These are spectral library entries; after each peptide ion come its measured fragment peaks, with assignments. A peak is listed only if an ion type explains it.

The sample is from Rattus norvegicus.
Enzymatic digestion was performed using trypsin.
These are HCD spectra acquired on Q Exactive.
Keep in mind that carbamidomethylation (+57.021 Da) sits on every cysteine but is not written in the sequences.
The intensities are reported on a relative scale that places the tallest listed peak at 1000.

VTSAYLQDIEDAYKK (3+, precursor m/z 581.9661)
	147.113, 291 y1
	159.077, 201 internal-SA
	173.128, 1000 a2
	183.113, 192 b2-H2O
	201.123, 634 b2
	207.114, 147 internal-AY-CO
	235.108, 138 internal-AY
	242.114, 315 internal-TSA-H2O
	242.150, 142 internal-LQ
	244.094, 175 internal-QD
	249.160, 336 internal-YL-CO
	260.124, 138 internal-TSA
	270.146, 132 b3-H2O
	275.207, 238 y2
	277.156, 153 internal-YL
	292.164, 120 internal-YK
	322.140, 631 internal-SAY
	357.177, 193 internal-LQD
	423.189, 136 internal-TSAY
	438.270, 121 y3
	509.307, 287 y4
	624.335, 279 y5
	753.376, 414 y6
	866.468, 286 y7
	981.490, 786 y8
	1091.536, 110 y9-H2O
	1092.523, 443 y9-NH3
	1109.546, 659 y9
	1222.634, 450 y10
	1385.694, 114 y11
Confidence: almost certain